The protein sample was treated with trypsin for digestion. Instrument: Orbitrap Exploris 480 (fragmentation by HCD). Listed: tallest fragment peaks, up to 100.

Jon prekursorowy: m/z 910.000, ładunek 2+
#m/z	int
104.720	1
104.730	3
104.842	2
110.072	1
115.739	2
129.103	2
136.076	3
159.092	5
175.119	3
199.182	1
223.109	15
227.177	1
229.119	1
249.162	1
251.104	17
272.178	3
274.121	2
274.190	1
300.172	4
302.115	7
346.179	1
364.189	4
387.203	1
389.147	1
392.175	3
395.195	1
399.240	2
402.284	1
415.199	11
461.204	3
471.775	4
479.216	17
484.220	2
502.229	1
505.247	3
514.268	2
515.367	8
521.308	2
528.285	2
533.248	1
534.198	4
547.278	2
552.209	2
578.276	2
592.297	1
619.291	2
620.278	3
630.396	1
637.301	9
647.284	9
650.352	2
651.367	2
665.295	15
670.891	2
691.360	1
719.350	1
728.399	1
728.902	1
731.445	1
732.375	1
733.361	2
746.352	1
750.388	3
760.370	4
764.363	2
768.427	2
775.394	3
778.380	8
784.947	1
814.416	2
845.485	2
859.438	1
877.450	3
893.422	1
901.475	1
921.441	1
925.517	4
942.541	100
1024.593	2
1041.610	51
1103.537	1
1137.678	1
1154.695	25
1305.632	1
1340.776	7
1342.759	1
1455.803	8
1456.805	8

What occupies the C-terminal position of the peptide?
The residue is arginine (R).

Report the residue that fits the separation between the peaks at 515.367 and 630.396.
The interval measures 115.029 and matches aspartate (D), residue mass 115.027.

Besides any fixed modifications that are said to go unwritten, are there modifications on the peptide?
No, none.

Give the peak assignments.
175.119,y1
274.190,y2
402.284,y3
515.367,y4
630.396,y5
731.445,y6
845.485,y7
942.541,y8
471.775,y8++
1041.610,y9
521.308,y9++
1154.695,y10
1340.776,y11
670.891,y11++
1455.803,y12
728.399,y12++
784.947,y13++
251.104,b2
364.189,b3
479.216,b4
665.295,b5
778.380,b6
877.450,b7
925.517,y8-NH3
1024.593,y9-NH3
1137.678,y10-NH3
346.179,b3-H2O
461.204,b4-H2O
647.284,b5-H2O
760.370,b6-H2O
859.438,b7-H2O
223.109,a2
637.301,a5
750.388,a6
901.475,p-NH3++
229.119,internal-ID
272.178,internal-WI-CO
274.121,internal-DW-CO
300.172,internal-WI
302.115,internal-DW
399.240,internal-WIV
415.199,internal-IDW
514.268,internal-DWIV
528.285,internal-IDWI
136.076,immonium Y
159.092,immonium W
728.902,y12++ iso1
1456.805,y12 iso1

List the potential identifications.
SYIDWIVPNTDLKVR
Match confidence: very high, 99%

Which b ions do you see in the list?
b2, b3, b4, b5, b6 and b7.

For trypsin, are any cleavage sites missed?
Missed sites: 1, after K13.